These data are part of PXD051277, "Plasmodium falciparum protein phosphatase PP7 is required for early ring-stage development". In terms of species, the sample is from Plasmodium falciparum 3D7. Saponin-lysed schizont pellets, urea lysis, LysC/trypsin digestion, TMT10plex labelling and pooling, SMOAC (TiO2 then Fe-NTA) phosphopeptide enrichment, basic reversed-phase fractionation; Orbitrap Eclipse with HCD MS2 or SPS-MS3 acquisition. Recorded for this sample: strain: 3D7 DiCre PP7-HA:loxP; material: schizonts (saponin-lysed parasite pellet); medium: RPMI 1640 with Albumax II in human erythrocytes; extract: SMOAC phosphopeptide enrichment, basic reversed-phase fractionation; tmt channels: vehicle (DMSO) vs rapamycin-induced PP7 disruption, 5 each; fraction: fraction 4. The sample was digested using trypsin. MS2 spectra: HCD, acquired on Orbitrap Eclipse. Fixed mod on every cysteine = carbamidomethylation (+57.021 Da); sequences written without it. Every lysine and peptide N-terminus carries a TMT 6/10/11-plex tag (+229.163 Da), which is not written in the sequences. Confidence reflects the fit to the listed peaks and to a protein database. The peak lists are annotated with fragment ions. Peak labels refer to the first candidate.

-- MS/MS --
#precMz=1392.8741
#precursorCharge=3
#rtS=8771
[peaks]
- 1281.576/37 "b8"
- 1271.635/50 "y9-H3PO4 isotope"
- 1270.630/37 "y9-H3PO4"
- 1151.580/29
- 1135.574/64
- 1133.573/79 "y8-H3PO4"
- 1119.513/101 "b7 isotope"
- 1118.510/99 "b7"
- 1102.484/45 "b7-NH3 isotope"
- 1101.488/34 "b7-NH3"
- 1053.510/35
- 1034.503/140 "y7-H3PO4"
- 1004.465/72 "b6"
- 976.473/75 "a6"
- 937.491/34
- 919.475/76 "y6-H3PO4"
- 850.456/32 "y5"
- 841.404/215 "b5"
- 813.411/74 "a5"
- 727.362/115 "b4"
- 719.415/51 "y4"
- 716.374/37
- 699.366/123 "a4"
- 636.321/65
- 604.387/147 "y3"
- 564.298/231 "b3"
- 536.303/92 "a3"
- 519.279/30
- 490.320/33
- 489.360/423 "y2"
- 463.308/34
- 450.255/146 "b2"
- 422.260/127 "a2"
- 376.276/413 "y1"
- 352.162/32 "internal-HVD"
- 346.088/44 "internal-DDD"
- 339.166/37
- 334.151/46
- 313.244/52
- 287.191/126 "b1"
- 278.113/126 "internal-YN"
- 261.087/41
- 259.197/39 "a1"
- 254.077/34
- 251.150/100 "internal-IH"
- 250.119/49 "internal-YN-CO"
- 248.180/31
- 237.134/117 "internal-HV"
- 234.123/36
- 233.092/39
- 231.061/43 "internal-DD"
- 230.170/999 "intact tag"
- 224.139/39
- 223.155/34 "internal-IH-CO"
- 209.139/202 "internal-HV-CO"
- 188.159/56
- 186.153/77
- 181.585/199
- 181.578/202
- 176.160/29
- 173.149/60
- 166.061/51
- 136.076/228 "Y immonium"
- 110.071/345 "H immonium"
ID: GYNYNYNYNYDDDDDDS(ph)S(ph)IIHVDS(ph)MDDLK - less likely, 30% or GYNYNYNYNY(ph)DDDDDDS(ph)SIIHVDS(ph)MDDLK - less likely, 30% or GYNYNYNYNY(ph)DDDDDDSS(ph)IIHVDS(ph)MDDLK - less likely, 25%
The site of the modification is ambiguous.
Protein: Malaria antigen (PF3D7_1325400, Q8IE65) | Organism: Plasmodium falciparum | Neutral mass: 4175.600 Da